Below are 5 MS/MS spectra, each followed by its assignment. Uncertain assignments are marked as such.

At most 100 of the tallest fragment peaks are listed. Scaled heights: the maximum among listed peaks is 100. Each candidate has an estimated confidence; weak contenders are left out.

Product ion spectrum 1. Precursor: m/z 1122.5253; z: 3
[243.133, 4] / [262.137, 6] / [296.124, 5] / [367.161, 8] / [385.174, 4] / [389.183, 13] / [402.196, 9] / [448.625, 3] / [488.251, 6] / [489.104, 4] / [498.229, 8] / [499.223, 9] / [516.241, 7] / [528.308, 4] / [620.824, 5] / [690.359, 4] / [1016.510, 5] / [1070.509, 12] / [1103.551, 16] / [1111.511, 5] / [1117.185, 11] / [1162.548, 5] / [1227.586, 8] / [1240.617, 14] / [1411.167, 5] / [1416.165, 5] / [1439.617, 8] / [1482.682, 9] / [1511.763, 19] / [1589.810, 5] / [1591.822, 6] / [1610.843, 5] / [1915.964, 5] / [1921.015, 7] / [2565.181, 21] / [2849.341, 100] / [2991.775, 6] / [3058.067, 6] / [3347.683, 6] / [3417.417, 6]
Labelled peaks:
262.137,y2
690.359,y6
1103.551,y10
1240.617,y11
620.824,y11++
1511.763,y14
1610.843,y15
1915.964,y18
2849.341,y25
402.196,b4
516.241,b5
1416.165,y25-H2O++
385.174,b4-NH3
498.229,b5-H2O
499.223,b5-NH3
243.133,internal EI
Proposed sequence: QTTANPWDQYEDSFAVGTIHNGEISEIVDK via the M+1 peak [90%]
Modified residues: none | Observed mass: 3364.554 Da (M+1 peak)

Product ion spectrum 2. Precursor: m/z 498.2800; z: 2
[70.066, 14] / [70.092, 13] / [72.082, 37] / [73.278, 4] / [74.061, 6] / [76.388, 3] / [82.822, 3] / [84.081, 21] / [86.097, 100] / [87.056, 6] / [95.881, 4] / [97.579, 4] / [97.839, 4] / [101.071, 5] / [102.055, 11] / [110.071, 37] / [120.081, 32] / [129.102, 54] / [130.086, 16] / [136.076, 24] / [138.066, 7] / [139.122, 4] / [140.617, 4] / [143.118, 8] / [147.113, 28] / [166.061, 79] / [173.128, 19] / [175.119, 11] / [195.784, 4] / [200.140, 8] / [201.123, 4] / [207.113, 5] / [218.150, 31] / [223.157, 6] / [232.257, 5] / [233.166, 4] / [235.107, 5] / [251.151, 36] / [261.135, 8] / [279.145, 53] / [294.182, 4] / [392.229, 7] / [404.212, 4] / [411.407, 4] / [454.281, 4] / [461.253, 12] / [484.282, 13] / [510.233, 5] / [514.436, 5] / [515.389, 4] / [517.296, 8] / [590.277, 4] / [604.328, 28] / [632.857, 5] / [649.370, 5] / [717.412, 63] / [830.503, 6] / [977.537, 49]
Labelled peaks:
147.113,y1
218.150,y2
404.212,y4
517.296,y5
604.328,y6
717.412,y7
830.503,y8
166.061,b1
279.145,b2
392.229,b3
649.370,b6
129.102,y1-H2O
130.086,y1-NH3
200.140,y2-H2O
201.123,y2-NH3
261.135,b2-H2O
461.253,b4-H2O
138.066,a1
251.151,a2
84.081,imm K-NH3
86.097,imm L/I
102.055,imm E
110.071,imm H
Proposed sequence: (+27.99)-HLISIGEAK [90%]
Modified residues: formylation on the N-terminus | Mass error: +0.7 ppm | Observed mass: 994.545 Da

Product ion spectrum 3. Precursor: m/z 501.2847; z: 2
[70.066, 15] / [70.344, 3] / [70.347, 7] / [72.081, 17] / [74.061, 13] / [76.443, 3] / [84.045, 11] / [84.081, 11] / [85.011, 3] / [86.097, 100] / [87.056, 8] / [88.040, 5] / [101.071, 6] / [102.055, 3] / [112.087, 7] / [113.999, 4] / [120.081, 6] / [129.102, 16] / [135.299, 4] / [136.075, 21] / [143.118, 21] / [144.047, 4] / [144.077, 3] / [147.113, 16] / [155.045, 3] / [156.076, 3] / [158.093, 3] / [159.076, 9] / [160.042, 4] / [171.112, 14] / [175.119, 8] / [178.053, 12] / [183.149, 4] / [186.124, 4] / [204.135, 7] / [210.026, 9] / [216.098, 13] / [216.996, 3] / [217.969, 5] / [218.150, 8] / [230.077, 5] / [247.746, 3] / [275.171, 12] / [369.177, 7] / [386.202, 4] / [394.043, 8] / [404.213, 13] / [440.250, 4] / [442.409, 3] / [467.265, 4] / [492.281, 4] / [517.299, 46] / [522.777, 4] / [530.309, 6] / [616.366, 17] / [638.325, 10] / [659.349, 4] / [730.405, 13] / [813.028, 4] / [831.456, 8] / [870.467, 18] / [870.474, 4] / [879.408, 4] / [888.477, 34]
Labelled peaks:
147.113,y1
218.150,y2
404.213,y3
517.299,y4
616.366,y5
730.405,y6
831.456,y7
888.477,y8
171.112,b2
386.202,b4
129.102,y1-H2O
870.467,y8-H2O
369.177,b4-NH3
467.265,b5-H2O
143.118,a2
492.281,precursor-H2O++
159.076,internal GT
216.098,internal TN
72.081,imm V
74.061,imm T
84.081,imm K-NH3
86.097,imm L/I
87.056,imm N
Proposed sequence: LGTNVIE(+57.02)AK [70%]
Observed mass: 1000.555 Da

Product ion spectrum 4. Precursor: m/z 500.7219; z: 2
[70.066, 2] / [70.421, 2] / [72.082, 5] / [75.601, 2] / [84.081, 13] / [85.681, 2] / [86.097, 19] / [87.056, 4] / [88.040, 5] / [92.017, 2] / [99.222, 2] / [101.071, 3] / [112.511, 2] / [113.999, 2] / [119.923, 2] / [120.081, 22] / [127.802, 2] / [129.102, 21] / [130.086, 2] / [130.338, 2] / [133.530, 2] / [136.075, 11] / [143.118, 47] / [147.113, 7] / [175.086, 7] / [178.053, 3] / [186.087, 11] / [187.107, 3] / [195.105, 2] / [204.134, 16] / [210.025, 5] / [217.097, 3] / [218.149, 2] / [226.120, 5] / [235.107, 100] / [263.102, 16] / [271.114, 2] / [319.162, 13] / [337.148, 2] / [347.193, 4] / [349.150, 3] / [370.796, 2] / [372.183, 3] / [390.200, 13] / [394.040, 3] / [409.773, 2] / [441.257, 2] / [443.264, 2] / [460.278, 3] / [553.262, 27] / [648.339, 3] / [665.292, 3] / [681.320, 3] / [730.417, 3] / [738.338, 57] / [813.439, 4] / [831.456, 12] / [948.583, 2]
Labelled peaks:
147.113,y1
319.162,y2
390.200,y3
553.262,y4
681.320,y5
738.338,y6
263.102,b2
129.102,y1-H2O
130.086,y1-NH3
372.183,y3-H2O
88.040,a1
235.107,a2
186.087,internal GQ
349.150,internal GQY
84.081,imm K-NH3
101.071,imm Q
120.081,imm F
136.075,imm Y
Proposed sequence: DFGQYAD(+57.02)K [75%]
Observed mass: 999.429 Da

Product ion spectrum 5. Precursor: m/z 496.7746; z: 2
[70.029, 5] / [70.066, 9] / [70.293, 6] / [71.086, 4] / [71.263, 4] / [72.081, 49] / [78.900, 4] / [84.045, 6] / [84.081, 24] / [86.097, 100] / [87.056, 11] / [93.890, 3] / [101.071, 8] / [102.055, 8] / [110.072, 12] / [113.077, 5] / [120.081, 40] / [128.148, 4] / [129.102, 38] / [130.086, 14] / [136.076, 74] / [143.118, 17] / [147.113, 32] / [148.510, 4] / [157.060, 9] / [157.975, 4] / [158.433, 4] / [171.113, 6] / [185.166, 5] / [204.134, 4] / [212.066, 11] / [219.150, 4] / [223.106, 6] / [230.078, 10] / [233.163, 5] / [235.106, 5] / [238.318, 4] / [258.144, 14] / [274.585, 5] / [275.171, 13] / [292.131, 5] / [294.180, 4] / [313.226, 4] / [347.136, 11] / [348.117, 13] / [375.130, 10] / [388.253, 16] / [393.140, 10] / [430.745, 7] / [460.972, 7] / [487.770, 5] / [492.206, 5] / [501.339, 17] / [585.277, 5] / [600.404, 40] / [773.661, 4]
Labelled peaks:
147.113,y1
275.171,y2
388.253,y3
501.339,y4
600.404,y5
230.078,b2
393.140,b3
492.206,b4
129.102,y1-H2O
130.086,y1-NH3
258.144,y2-NH3
212.066,b2-H2O
375.130,b3-H2O
487.770,precursor-H2O++
72.081,imm V
84.045,imm Q-NH3
84.081,imm K-NH3
86.097,imm L/I
87.056,imm N
101.071,imm Q
136.076,imm Y
Proposed sequence: (+27.99)-NSYVIIQK [65%] or NS(+27.99)YVIIQK [25%]
Protein match: Large ribosomal subunit protein uL3 (rplC, A5FMY1) | Protein positions: 198-205 | Observed mass: 991.535 Da

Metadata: The sample is from Flavobacterium johnsoniae. The proteins underwent trypsin digestion. The mass spectrometer was Q Exactive Plus. Multiply charged fragments may be listed at their singly charged m/z, since the data were charge-deconvoluted.